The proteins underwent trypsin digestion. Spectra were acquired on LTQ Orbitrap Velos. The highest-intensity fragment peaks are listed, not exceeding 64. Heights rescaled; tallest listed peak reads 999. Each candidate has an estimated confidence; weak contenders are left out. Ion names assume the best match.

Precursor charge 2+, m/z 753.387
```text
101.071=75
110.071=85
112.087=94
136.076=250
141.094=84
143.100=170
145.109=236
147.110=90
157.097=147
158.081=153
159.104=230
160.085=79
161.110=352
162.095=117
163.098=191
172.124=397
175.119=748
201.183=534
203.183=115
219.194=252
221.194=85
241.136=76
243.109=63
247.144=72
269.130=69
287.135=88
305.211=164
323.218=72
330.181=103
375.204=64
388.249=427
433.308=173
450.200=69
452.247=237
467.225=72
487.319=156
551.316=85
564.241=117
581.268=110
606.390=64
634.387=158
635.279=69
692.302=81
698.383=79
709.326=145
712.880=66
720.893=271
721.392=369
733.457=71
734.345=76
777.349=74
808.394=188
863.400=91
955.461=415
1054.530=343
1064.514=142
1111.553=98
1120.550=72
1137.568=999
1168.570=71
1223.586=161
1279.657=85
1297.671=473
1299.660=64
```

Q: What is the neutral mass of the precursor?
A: Mass (neutral) 1504.759 Da, computed as (m/z − 1.00728) × 2.

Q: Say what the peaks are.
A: 175.119 = y1 | 467.225 = y3 | 581.268 = y4 | 709.326 = y5 | 808.394 = y6 | 955.461 = y7 | 1054.530 = y8 | 452.247 = b1 | 551.316 = b2 | 698.383 = b3 | 287.135 = y2-NH3 | 450.200 = y3-NH3 | 564.241 = y4-NH3 | 692.302 = y5-NH3 | 487.319 = b2-CH4SO | 634.387 = b3-CH4SO | 733.457 = b4-CH4SO | 721.392 = precursor-CH4SO^2 | 375.204 = internal-FVQ | 101.071 = immonium Q | 112.087 = immonium R-NH3 | 136.076 = immonium Y | 305.211 = tag ion

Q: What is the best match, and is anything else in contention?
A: [+304.2054]-M[+15.9949]VFVQNYER
How sure: 99%

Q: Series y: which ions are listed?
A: y1, y3, y4, y5, y6, y7 and y8.

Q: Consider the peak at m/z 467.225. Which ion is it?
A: The peak at m/z 467.225 is y3: the last 3 residues (YER), charge 1+.